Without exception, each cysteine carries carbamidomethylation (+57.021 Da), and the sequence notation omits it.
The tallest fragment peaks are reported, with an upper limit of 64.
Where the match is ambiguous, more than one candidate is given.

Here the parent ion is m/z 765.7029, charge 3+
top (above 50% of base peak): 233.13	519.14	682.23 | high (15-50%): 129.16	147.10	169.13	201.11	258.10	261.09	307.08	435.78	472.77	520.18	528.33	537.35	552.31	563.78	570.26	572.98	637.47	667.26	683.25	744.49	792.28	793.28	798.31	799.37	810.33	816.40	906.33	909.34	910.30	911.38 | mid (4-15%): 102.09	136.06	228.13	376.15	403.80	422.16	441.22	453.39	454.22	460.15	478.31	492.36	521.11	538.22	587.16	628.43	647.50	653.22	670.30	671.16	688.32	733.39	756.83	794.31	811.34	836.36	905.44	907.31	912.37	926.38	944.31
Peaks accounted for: 147.10 (y1+ +K), 307.08 (y2+ +C), 422.16 (y3+ +D), 519.14 (y4+ +P), 682.23 (y5+ +Y), 810.33 (y6+ +Q), 909.34 (y7+ +V), 905.44 (y15++), 688.32 (b6+), 816.40 (b7+ +Q), 537.35 (b9++ +QE), 572.98 (b10++ +A), 637.47 (b11++ +E), 792.28 (y6-H2O+), 793.28 (y6-NH3+), 570.26 (b5-NH3+), 670.30 (b6-H2O+), 926.38 (b8-H2O+), 528.33 (b9-H2O++), 628.43 (b11-H2O++), 798.31 (b14-H2O++ or b7-H2O+), 136.06 (imm(Y)), 520.18 (y4+ isotope), 683.25 (y5+ isotope), 794.31 (y6-NH3+ isotope), 811.34 (y6+ isotope), 910.30 (y7+ isotope)
Ranked matches:
  QPIFTTQQEAELVQYPDCK [0.99]
Chemical formula: C101H155N25O34S; Error: -0.9 ppm; Bonds covered: 13 of 18; Protein match: Homeobox protein Hox-D8 (Hoxd8, P23463); Taxon: Mus musculus; Neutral mass: 2294.087 Da; Order not shown by the fragments: Q1-F4, Q8-E9

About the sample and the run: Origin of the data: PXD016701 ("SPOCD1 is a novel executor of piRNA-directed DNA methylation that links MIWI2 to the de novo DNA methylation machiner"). Species sampled: Mus musculus. Sample details: material: foetal testis; time: embryonic day 16.5; genotype: Spocd1 HA-tagged (Spocd1HA/+); treatment: benzonase; extract: anti-HA immunoprecipitation. The digesting enzyme was trypsin. These are HCD spectra acquired on Orbitrap Fusion Lumos. Fragment masses are of low resolution, good to about 0.5 m/z.